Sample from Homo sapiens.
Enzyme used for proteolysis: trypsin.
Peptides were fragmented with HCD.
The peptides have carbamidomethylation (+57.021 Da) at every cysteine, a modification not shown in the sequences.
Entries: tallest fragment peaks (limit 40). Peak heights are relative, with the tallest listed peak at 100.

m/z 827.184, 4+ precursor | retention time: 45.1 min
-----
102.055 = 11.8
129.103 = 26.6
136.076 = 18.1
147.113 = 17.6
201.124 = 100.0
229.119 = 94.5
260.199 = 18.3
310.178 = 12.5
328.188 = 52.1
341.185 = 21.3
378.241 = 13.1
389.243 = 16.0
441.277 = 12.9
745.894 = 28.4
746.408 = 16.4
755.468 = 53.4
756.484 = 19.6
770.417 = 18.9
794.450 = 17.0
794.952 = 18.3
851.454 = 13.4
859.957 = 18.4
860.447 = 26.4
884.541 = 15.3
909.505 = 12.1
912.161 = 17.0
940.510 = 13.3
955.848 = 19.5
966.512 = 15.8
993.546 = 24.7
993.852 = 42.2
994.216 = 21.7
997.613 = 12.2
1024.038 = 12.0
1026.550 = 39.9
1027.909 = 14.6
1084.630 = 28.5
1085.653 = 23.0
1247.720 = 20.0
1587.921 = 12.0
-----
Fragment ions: {"147.113": "y1 +K", "260.199": "y2 +L", "389.243": "y3 +E", "755.468": "y7", "378.241": "y7++", "997.613": "y9 +LE", "1084.630": "y10 +S", "794.450": "y14++", "859.957": "y15++ +M", "912.161": "y25+++", "955.848": "y26+++ +M", "1026.550": "y28+++ +VL", "229.119": "b2 +[Acetyl]-SV", "328.188": "b3 +V", "441.277": "b4 +L", "909.505": "b8", "966.512": "b9 +G", "745.894": "b14++", "129.103": "y1-H2O", "851.454": "y15-NH3++", "310.178": "b3-H2O", "102.055": "a1", "201.124": "a2", "341.185": "internal PDK", "136.076": "Y immonium", "794.952": "y14++ isotope"}
Candidates, best first:
* [Acetyl]-SVVLMSHLGRPDGVPMPDKYSLEPVAVELK 90%
PTMs: acetylation on the N-terminus
Monoisotopic mass: 3304.7200 Da
Intensity explained: 72%
Cleavages seen: 15 of 29